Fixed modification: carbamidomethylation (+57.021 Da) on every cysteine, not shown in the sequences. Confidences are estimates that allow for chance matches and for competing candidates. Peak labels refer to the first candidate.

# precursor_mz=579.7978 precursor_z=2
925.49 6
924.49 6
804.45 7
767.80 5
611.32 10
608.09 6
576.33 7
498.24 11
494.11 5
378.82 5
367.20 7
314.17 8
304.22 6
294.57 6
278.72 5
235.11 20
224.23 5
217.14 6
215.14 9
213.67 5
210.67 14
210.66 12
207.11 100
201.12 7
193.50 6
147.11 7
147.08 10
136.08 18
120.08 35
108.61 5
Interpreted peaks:
  120.08 immonium F
  136.08 immonium Y
  147.11 y1
  207.11 a2
  235.11 b2
  314.17 internal AEI
  367.20 y3
  498.24 y4
  611.32 y5
  924.49 y8
  925.49 y8 isotope
Suggested sequence: SFAEIIMGYK
Confidence in the match: very high, 99%
Could also be: nothing close
Elemental formula: C54H83N11O15S | Monoisotopic mass: 1157.5791 Da | Mass error: +1.7 ppm | Share of listed intensity explained: 64% | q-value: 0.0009 | Species: Homo sapiens | Observed mass: 1157.581 Da

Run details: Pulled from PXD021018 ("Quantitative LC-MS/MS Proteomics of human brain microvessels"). Species of origin: Homo sapiens. The sample: material: brain microvessels; extract: tryptic peptides (FASP). For digestion, trypsin was used. MS instrument: Q Exactive HF | fragmentation: HCD.